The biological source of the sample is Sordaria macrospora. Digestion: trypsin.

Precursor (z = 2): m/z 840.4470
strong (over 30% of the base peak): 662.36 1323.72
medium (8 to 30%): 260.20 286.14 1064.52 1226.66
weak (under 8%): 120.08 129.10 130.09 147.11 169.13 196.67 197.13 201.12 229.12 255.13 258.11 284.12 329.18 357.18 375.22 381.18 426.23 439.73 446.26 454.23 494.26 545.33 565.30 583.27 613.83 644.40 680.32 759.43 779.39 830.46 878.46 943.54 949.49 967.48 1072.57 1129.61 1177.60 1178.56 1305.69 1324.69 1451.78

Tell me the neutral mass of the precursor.
It is 1678.879 Da, since (m/z − 1.00728) × 2 gives that value.

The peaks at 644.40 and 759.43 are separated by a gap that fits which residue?
A difference of 115.03 is observed; it matches aspartate (D), residue mass 115.03.

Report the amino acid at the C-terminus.
Lysine, symbol K.

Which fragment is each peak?
129.10 is y(1)-H2O+, 130.09 is y(1)-NH3+, 147.11 is y(1)+, 201.12 is a(2)+, 229.12 is b(2)+, 258.11 is internal-EGA, 260.20 is y(2)+, 284.12 is internal-PGE, 286.14 is b(3)+, 329.18 is a(4)+, 357.18 is b(4)+, 375.22 is y(3)+, 381.18 is internal-PPGE, 426.23 is a(5)+, 446.26 is y(4)+, 454.23 is b(5)+, 494.26 is internal-PPGEL, 545.33 is y(5)+, 565.30 is internal-PPGELA, 583.27 is internal-PGELAD, 613.83 is y(12)++, 644.40 is y(6)+, 662.36 is y(13)++, 759.43 is y(7)+, 830.46 is y(8)+, 943.54 is y(9)+, 1072.57 is y(10)+, 1129.61 is y(11)+, 1226.66 is y(12)+, 1323.72 is y(13)+, 1451.78 is y(15)+

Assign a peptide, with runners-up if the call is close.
{"VEGAPPGELADVVADIK": "99%"}

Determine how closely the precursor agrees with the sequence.
The m/z should be 840.4462 in theory, so the error is +1.0 ppm.

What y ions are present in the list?
y1, y2, y3, y4, y5, y6, y7, y8, y9, y10, y11, y12, y13 and y15.

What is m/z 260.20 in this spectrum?
The peak at m/z 260.20 is y(2)+: the last 2 residues (IK), charge 1+.

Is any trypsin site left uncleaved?
No.